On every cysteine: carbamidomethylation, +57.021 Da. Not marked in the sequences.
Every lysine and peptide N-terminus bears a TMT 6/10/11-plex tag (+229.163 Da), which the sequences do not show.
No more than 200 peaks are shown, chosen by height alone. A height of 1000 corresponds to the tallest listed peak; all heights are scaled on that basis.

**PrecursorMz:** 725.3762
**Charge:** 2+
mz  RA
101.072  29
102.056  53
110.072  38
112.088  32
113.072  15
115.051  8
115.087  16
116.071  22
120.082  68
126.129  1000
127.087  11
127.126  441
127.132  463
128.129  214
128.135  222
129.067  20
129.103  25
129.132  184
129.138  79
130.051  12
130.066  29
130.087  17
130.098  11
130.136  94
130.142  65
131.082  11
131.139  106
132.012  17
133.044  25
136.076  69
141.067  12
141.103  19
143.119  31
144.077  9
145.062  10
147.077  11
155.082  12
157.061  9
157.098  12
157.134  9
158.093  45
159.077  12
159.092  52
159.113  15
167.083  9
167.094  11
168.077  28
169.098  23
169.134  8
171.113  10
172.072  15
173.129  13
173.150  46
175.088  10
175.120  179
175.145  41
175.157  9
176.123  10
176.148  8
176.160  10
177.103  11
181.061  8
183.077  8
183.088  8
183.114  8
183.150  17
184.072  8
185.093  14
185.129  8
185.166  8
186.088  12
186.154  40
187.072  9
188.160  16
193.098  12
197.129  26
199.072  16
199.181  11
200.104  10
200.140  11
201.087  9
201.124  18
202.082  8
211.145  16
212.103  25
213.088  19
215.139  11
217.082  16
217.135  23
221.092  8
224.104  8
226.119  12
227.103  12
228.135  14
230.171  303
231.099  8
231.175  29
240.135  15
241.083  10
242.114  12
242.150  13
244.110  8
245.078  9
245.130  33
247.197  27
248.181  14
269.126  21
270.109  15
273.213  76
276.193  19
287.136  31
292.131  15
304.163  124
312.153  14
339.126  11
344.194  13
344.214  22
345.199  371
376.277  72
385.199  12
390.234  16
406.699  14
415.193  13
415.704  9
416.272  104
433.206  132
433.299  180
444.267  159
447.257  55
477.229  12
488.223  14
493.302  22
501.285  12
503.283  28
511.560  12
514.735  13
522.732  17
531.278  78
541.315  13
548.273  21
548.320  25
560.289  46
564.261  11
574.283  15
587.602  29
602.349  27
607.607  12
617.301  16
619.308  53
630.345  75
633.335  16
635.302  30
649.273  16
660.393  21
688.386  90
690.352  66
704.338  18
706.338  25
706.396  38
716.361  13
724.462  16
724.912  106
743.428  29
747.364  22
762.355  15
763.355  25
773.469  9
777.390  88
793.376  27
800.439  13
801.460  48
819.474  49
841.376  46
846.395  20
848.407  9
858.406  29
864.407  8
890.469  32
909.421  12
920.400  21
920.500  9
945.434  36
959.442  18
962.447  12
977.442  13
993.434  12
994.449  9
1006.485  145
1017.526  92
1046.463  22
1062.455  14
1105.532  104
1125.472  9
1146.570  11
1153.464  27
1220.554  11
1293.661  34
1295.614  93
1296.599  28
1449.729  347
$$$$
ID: DVPFLTDEER (tentative, 50%); or DVPFITDEER (tentative, 50%)
Leucine and isoleucine cannot be told apart here.
Neutral mass: 1448.738 Da
Ions assigned under the best match:
reporter ion: 126.129
reporter ion: 127.132
reporter ion: 127.126
b1: 345.199
tag ion: 230.171
reporter ion: 128.135
reporter ion: 128.129
reporter ion: 129.132
y1: 175.120
b2: 444.267
y8: 1006.485
y3: 433.206
y2: 304.163
reporter ion: 131.139
a2: 416.272
y9: 1105.532
reporter ion: 130.136
b7: 1017.526
b4: 688.386
reporter ion: 129.138
imm(F): 120.082
reporter ion: 130.142
imm(E): 102.056
b5: 801.460
y1-17: 158.093
imm(R-17): 112.088
y2-17: 287.136
tag ion 13C: 231.175
a4: 660.393
y5: 649.273
PFLTD internal: 574.283
y6: 762.355
VPF internal: 344.194
y3-18: 415.193
b3: 541.315
precursor-18^2: 716.361
y7: 909.421
b8: 1146.570
y1 13C: 176.123

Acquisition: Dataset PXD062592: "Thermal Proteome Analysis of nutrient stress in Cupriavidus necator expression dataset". Species: Cupriavidus necator H16. Sample conditions: strain: H16; material: cells. Protease for the digest: trypsin. Note that the instrument was Q Exactive. The peak lists were processed by MaxQuant, which moves fragments of known charge to their 1+ m/z.